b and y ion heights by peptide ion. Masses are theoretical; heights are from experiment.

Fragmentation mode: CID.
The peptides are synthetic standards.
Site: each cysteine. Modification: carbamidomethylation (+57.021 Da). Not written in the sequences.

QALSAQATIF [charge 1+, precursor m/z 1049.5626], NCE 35
471.256 36 b5
579.314 36 y5
599.315 54 b6
650.351 36 y6
670.352 107 b7
737.383 36 y7
771.400 268 b8
850.467 71 y8
884.484 999 b9

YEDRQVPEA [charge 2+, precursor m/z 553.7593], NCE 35
293.113 20 b2
316.150 679 y3
415.219 20 y4
444.714 90 b7²⁺
509.235 310 b8²⁺
692.300 20 b5
791.368 999 b6
814.405 50 y7

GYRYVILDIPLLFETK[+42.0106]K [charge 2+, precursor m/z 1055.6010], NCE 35
317.218 20 y2
377.193 20 b3
418.266 60 y3
540.257 10 b4
547.309 50 y4
565.845 10 y9²⁺
639.325 30 b5
652.374 10 b11²⁺
694.377 110 y5
752.409 80 b6
807.461 70 y6
865.493 80 b7
920.545 40 y7
945.559 30 y15²⁺
980.520 999 b8
982.548 30 b16²⁺
1017.598 440 y8
1027.090 40 y16²⁺
1093.604 410 b9
1130.682 539 y9
1190.657 20 b10
1245.709 100 y10
1303.741 100 b11
1358.793 70 y11
1416.825 160 b12
1471.877 40 y12
1563.893 120 b13
1692.936 150 b14
1734.009 30 y14
1793.984 80 b15
1964.089 20 b16

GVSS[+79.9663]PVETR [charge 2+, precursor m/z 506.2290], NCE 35
157.097 130 b2
175.119 40 y1
244.129 20 b3
276.167 260 y2
301.169 40 y5²⁺
384.668 30 y6²⁺
405.209 140 y3
411.128 80 b4
428.184 70 y7²⁺
477.718 50 y8²⁺
601.330 999 y5
607.249 50 b6
736.291 50 b7
768.329 30 y6
855.361 440 y7

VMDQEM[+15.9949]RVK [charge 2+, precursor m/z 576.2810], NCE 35
231.116 143 b2
246.181 71 y2
346.143 214 b3
402.282 143 y3
403.713 714 y6²⁺
453.694 214 b7²⁺
461.227 999 y7²⁺
503.228 357 b8²⁺
526.747 714 y8²⁺
549.318 285 y4
603.244 71 b5
678.360 143 y5
806.419 214 y6
906.381 143 b7
921.446 357 y7
1005.449 428 b8

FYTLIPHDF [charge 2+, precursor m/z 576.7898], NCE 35
311.139 314 b2
412.187 371 b3
418.172 57 y3
494.250 57 b8²⁺
515.225 999 y4
525.271 143 b4
628.309 400 y5
638.355 400 b5
741.393 200 y6
842.441 799 y7

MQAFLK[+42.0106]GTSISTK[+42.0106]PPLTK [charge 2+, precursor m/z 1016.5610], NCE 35
331.143 20 b3
458.297 50 y4
478.212 20 b4
555.350 999 y5
557.329 40 y10²⁺
591.296 30 b5
725.456 120 y6
761.401 160 b6
818.423 40 b7
826.503 100 y7
851.493 10 y15²⁺
887.011 30 y16²⁺
892.984 10 b16²⁺
913.535 420 y8
919.471 70 b8
943.508 40 b17²⁺
1006.503 20 b9
1026.619 80 y9
1113.651 170 y10
1119.587 90 b10
1206.619 40 b11
1214.699 70 y11
1271.721 460 y12
1307.666 30 b12
1441.826 270 y13
1477.772 310 b13
1554.910 50 y14
1574.825 10 b14
1701.979 10 y15
1773.016 10 y16
1784.962 10 b16

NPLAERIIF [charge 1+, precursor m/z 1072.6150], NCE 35
325.187 40 b3
396.224 70 b4
525.267 110 b5
548.355 480 y4
677.398 70 y5
681.368 679 b6
748.435 160 y6
794.452 390 b7
861.519 539 y7
907.536 999 b8
958.572 190 y8